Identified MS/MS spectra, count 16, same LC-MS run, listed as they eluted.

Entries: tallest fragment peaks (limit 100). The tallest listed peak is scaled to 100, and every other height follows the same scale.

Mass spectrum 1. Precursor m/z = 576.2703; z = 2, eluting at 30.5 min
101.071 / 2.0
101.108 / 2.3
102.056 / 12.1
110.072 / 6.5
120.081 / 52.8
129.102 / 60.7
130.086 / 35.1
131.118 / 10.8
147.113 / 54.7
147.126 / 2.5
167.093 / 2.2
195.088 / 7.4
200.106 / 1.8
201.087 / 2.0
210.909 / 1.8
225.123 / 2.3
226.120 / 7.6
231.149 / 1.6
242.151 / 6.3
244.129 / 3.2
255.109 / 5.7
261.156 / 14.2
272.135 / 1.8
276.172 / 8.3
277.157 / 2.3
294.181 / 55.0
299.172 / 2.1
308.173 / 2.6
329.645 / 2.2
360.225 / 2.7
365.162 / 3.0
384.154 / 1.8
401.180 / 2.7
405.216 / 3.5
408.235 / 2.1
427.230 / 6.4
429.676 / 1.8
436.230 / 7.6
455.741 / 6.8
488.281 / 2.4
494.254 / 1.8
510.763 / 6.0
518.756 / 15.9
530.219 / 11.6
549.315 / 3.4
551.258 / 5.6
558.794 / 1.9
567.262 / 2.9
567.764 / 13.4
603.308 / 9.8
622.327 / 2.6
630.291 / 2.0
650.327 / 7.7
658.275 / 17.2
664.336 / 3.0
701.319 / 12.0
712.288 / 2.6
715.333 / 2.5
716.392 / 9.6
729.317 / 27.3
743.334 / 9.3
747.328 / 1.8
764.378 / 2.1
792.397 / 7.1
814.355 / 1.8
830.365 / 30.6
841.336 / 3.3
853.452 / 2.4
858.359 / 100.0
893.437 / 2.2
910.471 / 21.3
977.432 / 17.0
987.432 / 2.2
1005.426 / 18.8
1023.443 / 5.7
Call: DREEQAEFK
Confidence: 99%
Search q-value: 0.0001; Residues whose order the peaks leave open: none
Ions assigned:
y1 147.113
y2 294.181
y4 494.254
y5 622.327
y8^2+ 518.756
b2 272.135
b3 401.180
b4 530.219
b5 658.275
b5^2+ 329.645
b6 729.317
b6^2+ 365.162
b7 858.359
b7^2+ 429.676
b8 1005.426
y1-H2O 129.102
y1-NH3 130.086
y2-H2O 276.172
y2-NH3 277.157
y3-H2O 405.216
b2-NH3 255.109
b3-NH3 384.154
b6-NH3 712.288
b7-NH3 841.336
a6 701.319
a7 830.365
a8 977.432
prec-H2O^2+ 567.262
prec-NH3^2+ 567.764
AE internal 201.087
imm. Q 101.071
imm. K 101.108
imm. E 102.056
imm. F 120.081
Apparently also in the isolation window: IQGHIDQVNK/2 at m/z 576.31, with b2 242.151, y2 261.156, b3 299.172, y3 360.225, b4 436.230, y4 488.281, b5 549.315, y5 603.308, b6 664.336, y6 716.392, b7 792.397, y7 853.452, y8 910.471

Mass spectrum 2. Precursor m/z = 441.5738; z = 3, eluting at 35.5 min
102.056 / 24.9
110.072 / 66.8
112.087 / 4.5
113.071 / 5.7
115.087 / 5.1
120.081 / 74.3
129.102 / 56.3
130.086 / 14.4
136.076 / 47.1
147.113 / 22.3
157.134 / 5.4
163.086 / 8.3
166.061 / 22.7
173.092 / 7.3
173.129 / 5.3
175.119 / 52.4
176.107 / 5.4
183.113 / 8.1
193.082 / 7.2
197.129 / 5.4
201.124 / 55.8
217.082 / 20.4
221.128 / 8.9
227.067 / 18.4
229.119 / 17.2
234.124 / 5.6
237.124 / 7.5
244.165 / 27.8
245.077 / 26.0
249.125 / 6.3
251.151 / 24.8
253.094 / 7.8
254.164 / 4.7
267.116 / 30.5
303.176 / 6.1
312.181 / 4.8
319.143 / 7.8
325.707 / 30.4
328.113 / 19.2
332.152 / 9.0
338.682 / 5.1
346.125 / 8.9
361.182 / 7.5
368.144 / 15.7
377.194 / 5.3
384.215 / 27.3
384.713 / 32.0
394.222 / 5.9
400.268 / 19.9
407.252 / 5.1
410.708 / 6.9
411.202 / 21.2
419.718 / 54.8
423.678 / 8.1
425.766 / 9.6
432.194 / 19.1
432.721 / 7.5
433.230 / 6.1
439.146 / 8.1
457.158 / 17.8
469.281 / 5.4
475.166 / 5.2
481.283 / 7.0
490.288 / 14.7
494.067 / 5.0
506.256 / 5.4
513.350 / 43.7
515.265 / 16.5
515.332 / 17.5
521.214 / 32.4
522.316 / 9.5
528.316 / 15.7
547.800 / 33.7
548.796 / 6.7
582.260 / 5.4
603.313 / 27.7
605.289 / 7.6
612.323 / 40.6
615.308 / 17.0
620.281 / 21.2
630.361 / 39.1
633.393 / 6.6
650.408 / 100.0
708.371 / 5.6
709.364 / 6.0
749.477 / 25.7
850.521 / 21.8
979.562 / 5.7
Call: VEDETVHIRPK
Confidence: 99%
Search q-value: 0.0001; Residues whose order the peaks leave open: none
Ions assigned:
y1 147.113
y2 244.165
y3 400.268
y4 513.350
y5 650.408
y5^2+ 325.707
y6 749.477
y7 850.521
y7^2+ 425.766
y8 979.562
y8^2+ 490.288
y9^2+ 547.800
y10^2+ 612.323
b2 229.119
y1-H2O 129.102
y1-NH3 130.086
y8-H2O^2+ 481.283
y10-H2O^2+ 603.313
a2 201.124
DET-H2O internal 328.113
DET internal 346.125
HIR internal 407.252
EDET internal 475.166
imm. E 102.056
imm. H 110.072
imm. R-NH3 112.087

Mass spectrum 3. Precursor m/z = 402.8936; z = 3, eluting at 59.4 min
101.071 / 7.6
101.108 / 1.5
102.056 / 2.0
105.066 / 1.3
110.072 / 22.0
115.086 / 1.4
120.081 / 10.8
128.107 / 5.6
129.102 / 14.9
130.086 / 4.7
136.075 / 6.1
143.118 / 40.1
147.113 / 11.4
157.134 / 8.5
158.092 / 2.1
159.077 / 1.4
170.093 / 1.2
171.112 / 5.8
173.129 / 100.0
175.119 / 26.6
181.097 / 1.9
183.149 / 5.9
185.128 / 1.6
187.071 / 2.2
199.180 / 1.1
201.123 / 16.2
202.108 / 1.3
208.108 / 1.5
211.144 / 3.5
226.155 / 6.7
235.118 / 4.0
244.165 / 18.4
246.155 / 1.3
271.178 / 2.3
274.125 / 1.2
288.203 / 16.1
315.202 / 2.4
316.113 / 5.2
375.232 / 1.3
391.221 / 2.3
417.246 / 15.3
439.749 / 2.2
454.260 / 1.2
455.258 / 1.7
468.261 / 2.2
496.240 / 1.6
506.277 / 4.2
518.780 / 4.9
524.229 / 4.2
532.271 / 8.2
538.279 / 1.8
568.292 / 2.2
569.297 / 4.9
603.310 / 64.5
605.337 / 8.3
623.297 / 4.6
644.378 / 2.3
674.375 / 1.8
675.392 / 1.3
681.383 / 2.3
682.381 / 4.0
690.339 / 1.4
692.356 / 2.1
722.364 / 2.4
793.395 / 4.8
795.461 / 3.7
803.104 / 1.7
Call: GITGPHMVVAPK
Confidence: 99%
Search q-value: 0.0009; Residues whose order the peaks leave open: G1-I2, M7-V8
Ions assigned:
y1 147.113
y2 244.165
y3 315.202
y6 644.378
y7^2+ 391.221
y8^2+ 439.749
y9^2+ 468.261
y10^2+ 518.780
b2 171.112
b8 793.395
y1-H2O 129.102
y1-NH3 130.086
y2-H2O 226.155
a2 143.118
imm. K 101.108
imm. H 110.072

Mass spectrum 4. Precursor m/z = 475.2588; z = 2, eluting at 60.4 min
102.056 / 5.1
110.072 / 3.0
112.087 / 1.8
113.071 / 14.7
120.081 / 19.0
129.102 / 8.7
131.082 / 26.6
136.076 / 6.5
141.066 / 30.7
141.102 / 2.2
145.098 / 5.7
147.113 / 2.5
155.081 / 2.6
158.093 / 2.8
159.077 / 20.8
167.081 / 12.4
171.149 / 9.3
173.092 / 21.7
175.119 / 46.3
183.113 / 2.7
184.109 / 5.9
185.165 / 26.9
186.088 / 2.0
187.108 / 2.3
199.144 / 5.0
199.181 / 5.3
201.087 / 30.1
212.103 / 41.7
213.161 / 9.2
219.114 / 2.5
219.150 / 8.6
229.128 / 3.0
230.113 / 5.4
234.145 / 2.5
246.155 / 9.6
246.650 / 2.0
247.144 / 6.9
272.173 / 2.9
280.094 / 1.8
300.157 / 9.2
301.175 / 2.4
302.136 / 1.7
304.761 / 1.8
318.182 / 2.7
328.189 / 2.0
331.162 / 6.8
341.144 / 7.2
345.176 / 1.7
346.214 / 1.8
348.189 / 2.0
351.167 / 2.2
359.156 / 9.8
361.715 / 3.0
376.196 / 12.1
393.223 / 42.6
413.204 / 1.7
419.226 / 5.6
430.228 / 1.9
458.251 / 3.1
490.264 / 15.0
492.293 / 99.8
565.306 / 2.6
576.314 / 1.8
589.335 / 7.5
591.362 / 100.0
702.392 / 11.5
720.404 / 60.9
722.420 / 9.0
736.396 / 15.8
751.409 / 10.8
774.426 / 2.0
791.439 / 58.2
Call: GTAEVVFAR
Confidence: 99%
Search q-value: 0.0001; Residues whose order the peaks leave open: G1-T2
Ions assigned:
y1 175.119
y2 246.155
y3 393.223
y4 492.293
y4^2+ 246.650
y5 591.362
y6 720.404
y7 791.439
b2 159.077
b3 230.113
b4 359.156
y1-NH3 158.093
y2-NH3 229.128
y3-NH3 376.196
y6-H2O 702.392
b2-H2O 141.066
b3-H2O 212.103
b4-H2O 341.144
a2 131.082
a4 331.162
TA-CO internal 145.098
TA-H2O internal 155.081
VV-CO internal 171.149
TA internal 173.092
VV internal 199.144
AE internal 201.087
FA internal 219.114
VF-CO internal 219.150
VF internal 247.144
AEV internal 300.157
TAE internal 302.136
VFA internal 318.182
EVV internal 328.189
VVF internal 346.214
imm. E 102.056
imm. R-NH3 112.087
imm. F 120.081

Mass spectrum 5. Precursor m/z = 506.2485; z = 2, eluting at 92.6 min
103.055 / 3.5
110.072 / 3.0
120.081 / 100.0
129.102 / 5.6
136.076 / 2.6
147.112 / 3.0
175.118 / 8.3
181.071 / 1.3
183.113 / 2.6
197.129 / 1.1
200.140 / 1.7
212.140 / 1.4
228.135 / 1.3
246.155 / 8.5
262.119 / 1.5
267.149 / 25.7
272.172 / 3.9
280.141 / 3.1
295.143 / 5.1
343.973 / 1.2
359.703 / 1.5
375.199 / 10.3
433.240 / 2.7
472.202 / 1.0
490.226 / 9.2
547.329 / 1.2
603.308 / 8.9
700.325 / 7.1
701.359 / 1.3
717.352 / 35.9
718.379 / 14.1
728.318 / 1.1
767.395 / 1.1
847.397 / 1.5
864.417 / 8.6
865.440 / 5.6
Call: FFNIDEAR
Confidence: 99%
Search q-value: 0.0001; Residues whose order the peaks leave open: none
Ions assigned:
y1 175.118
y2 246.155
y3 375.199
y4 490.226
y5 603.308
y6 717.352
y7 864.417
b2 295.143
y6-NH3 700.325
y7-NH3 847.397
a2 267.149
NI-CO internal 200.140
NI internal 228.135
FN internal 262.119
NIDE internal 472.202
imm. F 120.081

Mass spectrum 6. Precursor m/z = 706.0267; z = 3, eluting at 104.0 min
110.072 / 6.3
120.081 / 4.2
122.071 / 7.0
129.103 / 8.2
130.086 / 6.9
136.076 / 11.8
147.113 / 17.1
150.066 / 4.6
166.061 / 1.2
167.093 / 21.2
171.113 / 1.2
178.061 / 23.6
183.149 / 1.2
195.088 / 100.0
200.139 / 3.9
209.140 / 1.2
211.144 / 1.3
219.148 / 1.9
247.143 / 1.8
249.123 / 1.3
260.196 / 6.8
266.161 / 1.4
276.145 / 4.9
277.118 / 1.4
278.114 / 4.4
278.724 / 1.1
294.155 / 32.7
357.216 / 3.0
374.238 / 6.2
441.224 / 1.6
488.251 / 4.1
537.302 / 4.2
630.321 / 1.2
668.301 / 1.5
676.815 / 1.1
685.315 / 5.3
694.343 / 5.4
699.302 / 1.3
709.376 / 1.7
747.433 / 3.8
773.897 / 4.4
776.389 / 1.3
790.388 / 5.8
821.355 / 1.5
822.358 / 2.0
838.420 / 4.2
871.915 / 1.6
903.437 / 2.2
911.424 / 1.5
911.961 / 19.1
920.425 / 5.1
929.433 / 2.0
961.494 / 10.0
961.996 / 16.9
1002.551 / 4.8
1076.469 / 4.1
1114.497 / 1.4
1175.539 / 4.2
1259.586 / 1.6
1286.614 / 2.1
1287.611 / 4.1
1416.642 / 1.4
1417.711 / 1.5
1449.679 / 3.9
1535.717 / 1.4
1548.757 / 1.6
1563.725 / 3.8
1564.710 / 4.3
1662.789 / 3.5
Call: GHVFEEMQRPGTPLYNIK
Confidence: 99%
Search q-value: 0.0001; Residues whose order the peaks leave open: G1-H2, M7-R9, P10-T12, P13-L14
Ions assigned:
y1 147.113
y2 260.196
y3 374.238
y4 537.302
y6 747.433
y9 1002.551
y12^2+ 709.376
y13^2+ 773.897
y14^2+ 838.420
y15^2+ 911.961
y16^2+ 961.494
b2 195.088
b3 294.155
b4 441.224
b6 699.302
b9 1114.497
b12^2+ 685.315
b14^2+ 790.388
b15^2+ 871.915
y1-H2O 129.103
y1-NH3 130.086
y3-NH3 357.216
y15-NH3^2+ 903.437
b3-H2O 276.145
b12-NH3^2+ 676.815
b13-NH3 1449.679
b16-NH3^2+ 920.425
a2 167.093
a3 266.161
PL-CO internal 183.149
PL internal 211.144
VF-CO internal 219.148
VF internal 247.143
FE-CO internal 249.123
FE internal 277.118
YN internal 278.114
PLYN internal 488.251
imm. H 110.072
imm. F 120.081
imm. Y 136.076
y16^2+ isotope 961.996

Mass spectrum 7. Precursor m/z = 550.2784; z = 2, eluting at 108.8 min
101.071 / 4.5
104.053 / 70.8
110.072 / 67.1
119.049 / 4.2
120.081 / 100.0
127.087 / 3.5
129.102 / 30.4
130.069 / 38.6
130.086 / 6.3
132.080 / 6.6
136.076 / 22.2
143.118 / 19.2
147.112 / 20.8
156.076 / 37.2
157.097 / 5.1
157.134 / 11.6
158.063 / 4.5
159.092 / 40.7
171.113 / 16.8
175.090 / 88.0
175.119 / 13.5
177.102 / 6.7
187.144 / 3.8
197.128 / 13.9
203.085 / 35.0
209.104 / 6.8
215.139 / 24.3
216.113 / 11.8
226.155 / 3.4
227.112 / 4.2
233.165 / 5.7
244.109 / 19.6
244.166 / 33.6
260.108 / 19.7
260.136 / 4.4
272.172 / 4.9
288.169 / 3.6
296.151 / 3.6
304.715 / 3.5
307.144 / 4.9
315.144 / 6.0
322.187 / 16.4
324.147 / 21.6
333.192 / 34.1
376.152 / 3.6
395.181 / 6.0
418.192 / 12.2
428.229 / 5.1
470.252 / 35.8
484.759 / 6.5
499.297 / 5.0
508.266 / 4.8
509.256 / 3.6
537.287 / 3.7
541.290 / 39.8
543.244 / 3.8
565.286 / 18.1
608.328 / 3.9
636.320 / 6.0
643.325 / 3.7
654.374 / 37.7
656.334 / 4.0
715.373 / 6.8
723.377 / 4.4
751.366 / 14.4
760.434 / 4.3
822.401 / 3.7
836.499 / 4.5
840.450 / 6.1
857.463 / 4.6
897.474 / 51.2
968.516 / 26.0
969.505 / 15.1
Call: MAGWLAHWK
Confidence: 99%
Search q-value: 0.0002; Residues whose order the peaks leave open: none
Ions assigned:
y1 147.112
y2 333.192
y3 470.252
y4 541.290
y5 654.374
y6 840.450
y7 897.474
y8 968.516
y8^2+ 484.759
b2 203.085
b3 260.108
y1-H2O 129.102
y1-NH3 130.086
a2 175.090
AH internal 209.104
GW-CO internal 216.113
GW internal 244.109
HW-CO internal 296.151
AGW internal 315.144
LAH internal 322.187
HW internal 324.147
AHW internal 395.181
AGWL internal 428.229
WLAH internal 508.266
imm. M 104.053
imm. H 110.072
imm. W 159.092

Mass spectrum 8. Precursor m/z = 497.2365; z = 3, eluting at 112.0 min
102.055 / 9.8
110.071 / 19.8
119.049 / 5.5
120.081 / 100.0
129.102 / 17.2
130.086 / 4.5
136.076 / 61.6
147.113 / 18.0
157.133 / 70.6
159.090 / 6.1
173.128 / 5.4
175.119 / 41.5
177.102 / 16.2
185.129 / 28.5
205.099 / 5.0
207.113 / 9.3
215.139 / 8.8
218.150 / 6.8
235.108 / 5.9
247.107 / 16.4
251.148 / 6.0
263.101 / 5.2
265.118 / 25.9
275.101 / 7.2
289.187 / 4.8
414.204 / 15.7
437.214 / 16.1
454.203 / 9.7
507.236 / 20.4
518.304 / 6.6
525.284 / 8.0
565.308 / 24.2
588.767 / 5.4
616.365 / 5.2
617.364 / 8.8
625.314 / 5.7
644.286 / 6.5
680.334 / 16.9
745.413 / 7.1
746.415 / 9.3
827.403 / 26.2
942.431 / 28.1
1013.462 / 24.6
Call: ALEYADFDKFDR
Confidence: 99%
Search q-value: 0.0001; Residues whose order the peaks leave open: A1-L2, F10-D11
Ions assigned:
y1 175.119
y3 437.214
y4 565.308
y5 680.334
y6 827.403
y6^2+ 414.204
y7 942.431
y8 1013.462
y8^2+ 507.236
y9^2+ 588.767
b2 185.129
y10-H2O^2+ 644.286
a2 157.133
YA-CO internal 207.113
YA internal 235.108
DF internal 263.101
imm. E 102.055
imm. F 120.081
imm. Y 136.076

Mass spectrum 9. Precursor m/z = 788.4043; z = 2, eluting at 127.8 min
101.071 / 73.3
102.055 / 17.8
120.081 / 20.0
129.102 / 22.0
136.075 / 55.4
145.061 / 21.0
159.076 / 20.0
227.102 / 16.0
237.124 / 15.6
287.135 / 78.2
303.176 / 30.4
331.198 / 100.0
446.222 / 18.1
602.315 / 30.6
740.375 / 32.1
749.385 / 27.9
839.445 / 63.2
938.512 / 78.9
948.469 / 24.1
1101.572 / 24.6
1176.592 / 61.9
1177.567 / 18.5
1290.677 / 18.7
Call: TGQIDLAQFGVDPSK
Confidence: 99%
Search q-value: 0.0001; Residues whose order the peaks leave open: T1-G2, D5-L6, A7-Q8, G10-V11, P13-K15
Ions assigned:
y3 331.198
y4 446.222
y6 602.315
y7 749.385
y9 948.469
y11 1176.592
b2 159.076
b3 287.135
y1-H2O 129.102
imm. Q 101.071
imm. F 120.081

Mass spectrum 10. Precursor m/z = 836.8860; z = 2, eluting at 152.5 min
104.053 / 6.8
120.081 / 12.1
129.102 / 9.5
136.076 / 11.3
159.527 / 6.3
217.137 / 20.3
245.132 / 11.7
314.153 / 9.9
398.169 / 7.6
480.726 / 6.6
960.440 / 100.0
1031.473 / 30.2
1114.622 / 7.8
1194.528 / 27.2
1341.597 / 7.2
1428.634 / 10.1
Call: MLSFYAPGWC(+57.02)GEVR
Confidence: 90%
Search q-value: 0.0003; Residues whose order the peaks leave open: M1-L2, P7-R14
Ions assigned:
y8 960.440
y8^2+ 480.726
y9 1031.473
y10 1194.528
y11 1341.597
y12 1428.634
b2 245.132
b3-H2O 314.153
a2 217.137
SFY internal 398.169
imm. M 104.053
imm. F 120.081
imm. Y 136.076

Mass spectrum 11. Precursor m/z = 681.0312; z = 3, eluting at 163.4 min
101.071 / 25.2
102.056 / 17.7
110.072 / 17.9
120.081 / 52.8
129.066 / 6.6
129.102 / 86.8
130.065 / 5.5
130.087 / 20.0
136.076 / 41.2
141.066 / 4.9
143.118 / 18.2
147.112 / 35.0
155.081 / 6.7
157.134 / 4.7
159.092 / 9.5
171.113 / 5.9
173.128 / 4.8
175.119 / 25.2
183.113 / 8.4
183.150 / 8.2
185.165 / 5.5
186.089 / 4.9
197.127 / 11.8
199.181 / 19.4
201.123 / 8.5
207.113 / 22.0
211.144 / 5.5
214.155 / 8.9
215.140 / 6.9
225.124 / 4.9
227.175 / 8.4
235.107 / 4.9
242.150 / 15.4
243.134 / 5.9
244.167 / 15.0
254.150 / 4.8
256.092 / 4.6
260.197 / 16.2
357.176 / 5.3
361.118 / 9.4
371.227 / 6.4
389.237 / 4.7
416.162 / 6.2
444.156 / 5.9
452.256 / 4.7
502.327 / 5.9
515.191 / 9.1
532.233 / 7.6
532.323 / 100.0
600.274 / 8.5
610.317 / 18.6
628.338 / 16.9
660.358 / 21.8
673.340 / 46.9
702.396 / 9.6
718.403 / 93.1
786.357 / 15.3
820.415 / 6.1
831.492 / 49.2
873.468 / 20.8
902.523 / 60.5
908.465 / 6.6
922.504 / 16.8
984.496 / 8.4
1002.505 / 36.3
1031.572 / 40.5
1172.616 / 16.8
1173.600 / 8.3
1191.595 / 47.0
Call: QILDSALQGIEEQNLEIK
Confidence: 99%
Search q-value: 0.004; Residues whose order the peaks leave open: Q1-I2, L3-A6, L7-Q8, G9-I10, E12-N14
Ions assigned:
y1 147.112
y2 260.197
y3 389.237
y4 502.327
y7 873.468
y8 1002.505
y10 1172.616
b2 242.150
b6 628.338
y1-H2O 129.102
y1-NH3 130.087
y3-H2O 371.227
y8-H2O 984.496
b2-NH3 225.124
b4-H2O 452.256
b6-H2O 610.317
a1 101.071
a2 214.155
NLE internal 357.176
imm. E 102.056

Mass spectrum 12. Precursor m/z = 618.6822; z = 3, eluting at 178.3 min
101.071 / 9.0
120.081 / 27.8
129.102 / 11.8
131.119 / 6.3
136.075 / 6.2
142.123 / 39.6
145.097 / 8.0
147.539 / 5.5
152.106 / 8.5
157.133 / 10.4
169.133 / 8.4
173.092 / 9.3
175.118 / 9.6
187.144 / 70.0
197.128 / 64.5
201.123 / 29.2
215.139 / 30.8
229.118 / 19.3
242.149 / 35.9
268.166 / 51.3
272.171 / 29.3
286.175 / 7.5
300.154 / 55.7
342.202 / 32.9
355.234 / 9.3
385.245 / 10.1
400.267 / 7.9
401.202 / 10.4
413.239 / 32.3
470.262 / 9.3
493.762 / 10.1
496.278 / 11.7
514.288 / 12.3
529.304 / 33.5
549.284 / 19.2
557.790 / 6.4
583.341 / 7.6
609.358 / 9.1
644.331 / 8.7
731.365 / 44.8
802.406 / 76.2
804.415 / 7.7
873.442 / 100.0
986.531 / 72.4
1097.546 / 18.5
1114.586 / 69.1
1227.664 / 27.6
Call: LTALDLIQLAASDEKPR
Confidence: 99%
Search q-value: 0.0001; Residues whose order the peaks leave open: L1-T2, L4-D5
Ions assigned:
y1 175.118
y2 272.171
y3 400.267
y4 529.304
y5 644.331
y6 731.365
y7 802.406
y8 873.442
y9 986.531
y9^2+ 493.762
y10 1114.586
y10^2+ 557.790
y11 1227.664
b2 215.139
b3 286.175
b5 514.288
y10-NH3 1097.546
y10-NH3^2+ 549.284
b2-H2O 197.128
b3-H2O 268.166
b5-H2O 496.278
b6-H2O 609.358
a2 187.144
TA-CO internal 145.097
TA internal 173.092
LD-CO internal 201.123
LD internal 229.118
IQ internal 242.149
ALD internal 300.154
LDL internal 342.202
LIQ internal 355.234
TALD internal 401.202
ALDL internal 413.239
DLIQ internal 470.262
imm. Q 101.071

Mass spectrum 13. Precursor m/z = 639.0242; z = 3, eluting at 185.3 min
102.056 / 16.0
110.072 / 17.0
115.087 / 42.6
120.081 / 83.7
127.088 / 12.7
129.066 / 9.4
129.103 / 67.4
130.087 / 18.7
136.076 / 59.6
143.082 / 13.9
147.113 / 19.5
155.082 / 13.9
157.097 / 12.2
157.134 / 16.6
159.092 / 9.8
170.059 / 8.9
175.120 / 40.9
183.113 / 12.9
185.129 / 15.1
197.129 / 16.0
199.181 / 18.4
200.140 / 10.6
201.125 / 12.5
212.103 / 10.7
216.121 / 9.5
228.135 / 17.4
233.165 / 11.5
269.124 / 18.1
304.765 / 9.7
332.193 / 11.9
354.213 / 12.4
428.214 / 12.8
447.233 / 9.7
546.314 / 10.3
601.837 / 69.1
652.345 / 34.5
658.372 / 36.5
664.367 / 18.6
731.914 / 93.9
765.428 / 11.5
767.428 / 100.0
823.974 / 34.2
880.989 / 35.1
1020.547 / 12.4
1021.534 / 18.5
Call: GPNLAFLPVLAFEGGTRR
Confidence: 99%
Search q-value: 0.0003; Residues whose order the peaks leave open: G1-P2, P8-L10, A11-E13, G14-R17
Ions assigned:
y1 175.120
y5 546.314
y8^2+ 447.233
y11^2+ 601.837
y12^2+ 658.372
y13^2+ 731.914
y14^2+ 767.428
y15^2+ 823.974
y16^2+ 880.989
b2 155.082
b3 269.124
a2 127.088
LA-CO internal 157.134
LA internal 185.129
PV internal 197.129
NL-CO internal 200.140
PN internal 212.103
NL internal 228.135
imm. E 102.056
imm. F 120.081

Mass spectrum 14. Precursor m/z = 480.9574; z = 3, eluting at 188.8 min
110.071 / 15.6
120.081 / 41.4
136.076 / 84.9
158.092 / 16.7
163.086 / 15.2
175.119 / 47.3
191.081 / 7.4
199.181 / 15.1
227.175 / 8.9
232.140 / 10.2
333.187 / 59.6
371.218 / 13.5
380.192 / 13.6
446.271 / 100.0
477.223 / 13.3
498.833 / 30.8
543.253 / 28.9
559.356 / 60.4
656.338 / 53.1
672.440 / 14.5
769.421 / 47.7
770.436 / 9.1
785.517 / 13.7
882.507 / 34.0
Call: YLEHIILLLTGR
Confidence: 99%
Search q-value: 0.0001; Residues whose order the peaks leave open: Y1-H4
Ions assigned:
y1 175.119
y2 232.140
y3 333.187
y4 446.271
y5 559.356
y6 672.440
y7 785.517
b4 543.253
b5 656.338
b6 769.421
b7 882.507
y1-NH3 158.092
II-CO internal 199.181
II internal 227.175
LEH internal 380.192
imm. H 110.071
imm. Y 136.076

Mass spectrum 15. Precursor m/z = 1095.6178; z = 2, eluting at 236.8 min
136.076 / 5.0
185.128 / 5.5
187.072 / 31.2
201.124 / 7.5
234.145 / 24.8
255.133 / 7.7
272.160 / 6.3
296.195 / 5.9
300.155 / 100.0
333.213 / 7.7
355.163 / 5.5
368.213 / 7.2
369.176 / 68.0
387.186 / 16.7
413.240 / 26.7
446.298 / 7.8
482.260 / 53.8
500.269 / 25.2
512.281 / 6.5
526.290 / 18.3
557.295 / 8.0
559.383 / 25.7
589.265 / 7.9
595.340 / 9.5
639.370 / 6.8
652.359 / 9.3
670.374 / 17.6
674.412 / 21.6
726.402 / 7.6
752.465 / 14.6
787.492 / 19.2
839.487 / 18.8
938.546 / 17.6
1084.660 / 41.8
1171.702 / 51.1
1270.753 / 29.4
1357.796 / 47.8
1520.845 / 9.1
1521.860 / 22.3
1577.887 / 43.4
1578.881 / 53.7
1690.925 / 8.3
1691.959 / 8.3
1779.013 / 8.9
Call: DALLSLGYSVSPTVLDLLVSK
Confidence: 99%
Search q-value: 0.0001; Residues whose order the peaks leave open: D1-A2, P12-V14, S20-K21
Ions assigned:
y2 234.145
y3 333.213
y4 446.298
y5 559.383
y6 674.412
y7 787.492
y10 1084.660
y11 1171.702
y12 1270.753
y13 1357.796
y14 1520.845
y15 1577.887
b2 187.072
b3 300.155
b4 413.240
b5 500.269
b7 670.374
b5-H2O 482.260
b6-H2O 595.340
a3 272.160
AL internal 185.128
LS internal 201.124
PTVLD internal 526.290
PTVLDL internal 639.370
imm. Y 136.076
y15 isotope 1578.881

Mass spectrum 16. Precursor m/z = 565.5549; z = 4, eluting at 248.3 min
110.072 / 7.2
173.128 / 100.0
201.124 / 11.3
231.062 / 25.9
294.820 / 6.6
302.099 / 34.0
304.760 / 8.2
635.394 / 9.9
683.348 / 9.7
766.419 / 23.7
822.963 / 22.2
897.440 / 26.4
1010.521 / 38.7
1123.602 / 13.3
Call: SLDDAILGITHIIVDEIHER
Confidence: 90%
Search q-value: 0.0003; From protein: Uncharacterized protein (SHCRBa_168_J15_R_60, A0A059Q0W6); Residues whose order the peaks leave open: S1-L2, D3-I6, G8-H11, V14-D15, E16-R20
Ions assigned:
y5 683.348
y7 897.440
y8 1010.521
y9 1123.602
y13^2+ 766.419
y14^2+ 822.963
b2 201.124
a2 173.128
DD internal 231.062
DDA internal 302.099
imm. H 110.072

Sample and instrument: The digesting enzyme was trypsin. MS/MS acquired on Q Exactive.